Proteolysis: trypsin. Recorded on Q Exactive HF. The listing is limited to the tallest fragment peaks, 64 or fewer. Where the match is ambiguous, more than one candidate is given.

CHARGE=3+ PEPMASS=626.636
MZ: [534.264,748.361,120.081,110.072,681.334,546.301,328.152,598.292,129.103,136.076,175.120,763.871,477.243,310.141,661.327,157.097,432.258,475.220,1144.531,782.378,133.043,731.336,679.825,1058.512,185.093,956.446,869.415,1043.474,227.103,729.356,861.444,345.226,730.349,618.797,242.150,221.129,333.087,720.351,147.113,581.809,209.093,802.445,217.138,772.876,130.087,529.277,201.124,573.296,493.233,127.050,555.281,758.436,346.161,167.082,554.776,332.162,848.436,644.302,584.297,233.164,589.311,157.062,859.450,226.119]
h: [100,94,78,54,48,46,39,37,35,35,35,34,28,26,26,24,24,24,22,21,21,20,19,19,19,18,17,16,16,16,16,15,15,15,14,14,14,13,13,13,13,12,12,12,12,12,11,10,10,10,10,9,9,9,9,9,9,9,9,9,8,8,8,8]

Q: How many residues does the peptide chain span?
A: 18 amino acid residues.

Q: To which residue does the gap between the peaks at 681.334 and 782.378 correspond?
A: A gap of 101.044 fits threonine (T), residue mass 101.048.

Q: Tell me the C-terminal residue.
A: Arginine (R).

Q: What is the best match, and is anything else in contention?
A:
- [Acetyl]-TTTFLQTSSSTFGGGSTR (high)

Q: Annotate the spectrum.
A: 120.081: Imm-F; 175.120: y1; 227.103: b2-H2O; 328.152: b3-H2O; 332.162: y7-H2O++; 346.161: b3; 475.220: b4-H2O; 477.243: y5; 493.233: b4; 534.264: y6; 681.334: y7; 782.378: y8; 869.415: y9; 956.446: y10; 1043.474: y11; 1144.531: y12

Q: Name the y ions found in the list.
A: y1, y5, y6, y7, y8, y9, y10, y11 and y12.

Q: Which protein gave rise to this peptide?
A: Keratin, type I cytoskeletal 15 (KRT15, P19012), residues 2 to 19.

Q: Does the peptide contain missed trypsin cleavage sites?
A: No.

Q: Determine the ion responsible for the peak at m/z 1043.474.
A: At m/z 1043.474: y11, corresponding to the last 11 residues (SSSTFGGGSTR), charge 1+.